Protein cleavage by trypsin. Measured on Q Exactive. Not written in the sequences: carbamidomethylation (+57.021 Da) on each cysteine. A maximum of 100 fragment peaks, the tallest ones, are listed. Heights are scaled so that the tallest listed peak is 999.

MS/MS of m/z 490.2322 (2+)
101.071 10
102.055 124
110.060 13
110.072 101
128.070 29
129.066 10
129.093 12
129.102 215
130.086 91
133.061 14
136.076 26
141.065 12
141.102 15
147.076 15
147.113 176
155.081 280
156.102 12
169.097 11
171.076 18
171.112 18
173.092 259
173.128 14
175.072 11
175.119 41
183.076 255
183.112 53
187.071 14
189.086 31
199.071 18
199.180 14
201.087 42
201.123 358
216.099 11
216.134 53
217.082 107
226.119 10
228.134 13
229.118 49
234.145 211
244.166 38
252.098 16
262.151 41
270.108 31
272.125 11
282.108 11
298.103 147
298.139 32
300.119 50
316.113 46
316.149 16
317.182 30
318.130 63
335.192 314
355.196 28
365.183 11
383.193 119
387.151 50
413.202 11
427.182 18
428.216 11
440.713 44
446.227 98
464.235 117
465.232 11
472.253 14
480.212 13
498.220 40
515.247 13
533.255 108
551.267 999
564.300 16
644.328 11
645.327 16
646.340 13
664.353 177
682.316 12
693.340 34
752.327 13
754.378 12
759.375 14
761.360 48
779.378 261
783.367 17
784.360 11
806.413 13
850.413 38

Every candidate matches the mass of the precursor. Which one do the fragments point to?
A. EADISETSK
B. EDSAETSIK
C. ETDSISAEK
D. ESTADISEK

Option: A; peptide: EADISETSK. The b and y ions that match come to 10 for A, 2 for B, 2 for C and 4 for D.

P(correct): 99%
Ions assigned:
- 147.113: y1
- 234.145: y2
- 335.192: y3
- 464.235: y4
- 551.267: y5
- 664.353: y6
- 779.378: y7
- 850.413: y8
- 201.087: b2
- 316.113: b3
- 129.102: y1-H2O
- 130.086: y1-NH3
- 216.134: y2-H2O
- 317.182: y3-H2O
- 446.227: y4-H2O
- 533.255: y5-H2O
- 646.340: y6-H2O
- 761.360: y7-H2O
- 183.076: b2-H2O
- 298.103: b3-H2O
- 498.220: b5-H2O
- 102.055: a1
- 173.092: a2
- 171.076: int(TS-H2O)
- 173.128: int(IS-CO)
- 183.112: int(IS-H2O)
- 187.071: int(AD)
- 189.086: int(TS)
- 199.071: int(SE-H2O)
- 201.123: int(IS)
- 217.082: int(SE)
- 229.118: int(DI)
- 298.139: int(DIS-H2O)
- 300.119: int(SET-H2O)
- 316.149: int(DIS)
- 318.130: int(SET)